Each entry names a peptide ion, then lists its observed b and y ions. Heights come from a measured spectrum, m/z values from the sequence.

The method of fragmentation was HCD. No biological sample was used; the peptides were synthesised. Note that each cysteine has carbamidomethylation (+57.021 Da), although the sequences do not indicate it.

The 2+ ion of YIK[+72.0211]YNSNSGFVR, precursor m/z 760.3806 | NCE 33
175.119 16 y1
274.187 4 y2
277.155 8 b2
421.256 2 y3
477.271 26 b3
478.230 4 b7²⁺
478.277 9 y4
565.309 8 y5
622.307 4 y10²⁺
679.352 7 y6
766.384 18 y7
880.427 57 y8
1043.490 100 y9
1243.607 66 y10
1356.691 2 y11

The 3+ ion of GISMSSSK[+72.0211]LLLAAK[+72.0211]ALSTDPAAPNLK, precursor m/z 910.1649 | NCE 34
147.113 18 y1
171.113 9 b2
258.145 23 b3
260.197 16 y2
374.240 6 y3
471.293 100 y4
476.217 4 b5
542.330 16 y5
613.367 4 y6
710.420 78 y7
825.446 14 y8
926.494 18 y9
963.482 7 b9
1013.526 32 y10
1058.564 6 b20²⁺
1076.566 7 b10
1126.610 16 y11
1189.650 4 b11
1197.647 12 y12
1260.687 5 b12
1331.724 10 b13

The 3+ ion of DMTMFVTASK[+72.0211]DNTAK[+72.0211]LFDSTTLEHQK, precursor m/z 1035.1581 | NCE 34
147.113 12 y1
247.075 59 b2
275.171 15 y2
348.122 100 b3
412.230 52 y3
479.163 14 b4
541.273 35 y4
654.357 23 y5
755.405 19 y6
826.347 15 b7
856.452 16 y7
943.484 42 y8
1058.511 43 y9
1060.529 13 y17²⁺
1205.580 68 y10
1318.664 62 y11
1518.780 37 y12
1589.817 20 y13

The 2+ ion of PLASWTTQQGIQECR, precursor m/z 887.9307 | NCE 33
175.119 21 y1
211.144 73 b2
282.181 52 b3
335.150 30 y2
369.213 32 b4
464.192 13 y3
555.293 4 b5
592.251 26 y4
656.340 3 b6
705.335 9 y5
762.356 54 y6
885.446 3 b8
890.415 36 y7
1018.473 29 y8
1119.521 63 y9
1183.611 3 b11
1220.569 100 y10
1406.648 37 y11
1493.680 47 y12
1564.717 41 y13
1677.801 3 y14

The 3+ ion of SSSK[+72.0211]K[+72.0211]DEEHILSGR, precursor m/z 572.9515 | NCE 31
175.071 47 b2
175.119 29 y1
232.140 13 y2
262.103 1 b3
319.172 36 y3
341.703 9 y6²⁺
389.185 4 b6²⁺
406.225 17 y7²⁺
432.257 78 y4
470.746 15 y8²⁺
528.259 78 y9²⁺
545.341 45 y5
628.318 100 y10²⁺
662.336 4 b5
682.399 24 y6
699.841 2 b11²⁺
728.376 37 y11²⁺
743.357 2 b12²⁺
771.892 52 y12²⁺
811.442 16 y7
815.408 9 y13²⁺
940.485 11 y8
1035.448 1 b8
1055.512 24 y9
1172.507 1 b9
1255.628 15 y10

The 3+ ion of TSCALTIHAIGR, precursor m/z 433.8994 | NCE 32
175.119 33 y1
189.087 48 b2
232.140 20 y2
277.164 69 y5²⁺
333.706 23 y6²⁺
345.224 22 y3
349.118 3 b3
384.230 29 y7²⁺
416.262 63 y4
440.772 50 y8²⁺
476.290 57 y9²⁺
553.320 100 y5
556.306 56 y10²⁺
599.822 19 y11²⁺
666.405 36 y6
767.452 52 y7
880.536 23 y8
951.573 11 y9

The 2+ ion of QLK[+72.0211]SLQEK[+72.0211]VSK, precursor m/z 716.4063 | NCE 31
147.113 40 y1
234.145 66 y2
242.150 25 b2
333.213 36 y3
442.266 21 b3
452.261 8 y7²⁺
529.298 15 b4
533.329 26 y4
595.835 14 y9²⁺
642.382 4 b5
652.377 1 y10²⁺
770.441 1 b6
790.430 33 y6
903.515 20 y7
990.547 100 y8
1190.663 50 y9
1198.668 1 b9
1285.700 3 b10
1303.747 1 y10

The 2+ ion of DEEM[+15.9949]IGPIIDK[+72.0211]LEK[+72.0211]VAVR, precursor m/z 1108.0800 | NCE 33
175.119 25 y1
245.077 20 b2
274.187 5 y2
345.224 20 y3
374.119 31 b3
444.293 9 y4
521.155 41 b4
634.239 5 b5
644.409 14 y5
691.260 5 b6
773.452 14 y6
791.464 3 y13²⁺
886.536 9 y7
901.397 3 b8
1086.652 27 y8
1201.679 42 y9
1314.763 33 y10
1427.847 3 y11
1524.900 54 y12
1581.921 100 y13
1695.005 14 y14

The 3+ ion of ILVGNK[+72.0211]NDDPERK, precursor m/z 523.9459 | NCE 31
147.113 52 y1
152.111 11 y2²⁺
227.175 76 b2
265.158 20 y4²⁺
303.214 17 y2
432.257 2 y3
437.207 4 y7²⁺
497.308 1 b5
521.264 3 b9²⁺
529.309 92 y4
594.286 12 y9²⁺
622.797 61 y10²⁺
634.312 8 b11²⁺
644.336 15 y5
672.331 100 y11²⁺
712.362 55 b12²⁺
728.873 26 y12²⁺
759.363 15 y6
873.406 12 y7
1244.587 13 y10

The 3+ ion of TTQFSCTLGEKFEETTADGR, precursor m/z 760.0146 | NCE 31
203.103 15 b2
232.140 100 y2
347.167 6 y3
418.204 8 y4
478.230 4 b4
519.252 12 y5
577.278 8 y10²⁺
620.300 7 y6
641.799 1 y11²⁺
670.310 19 y12²⁺
725.292 1 b6
749.342 9 y7
765.351 1 b13²⁺
777.376 4 y14²⁺
857.391 14 y15²⁺
878.385 18 y8
880.396 2 b15²⁺
900.907 21 y16²⁺
939.424 2 b8
966.438 3 b17²⁺
974.441 30 y17²⁺
1025.453 9 y9
1038.471 15 y18²⁺
1052.462 1 b19²⁺
1088.994 8 y19²⁺
1153.548 3 y10
1282.591 2 y11
1339.612 4 y12
1553.744 1 y14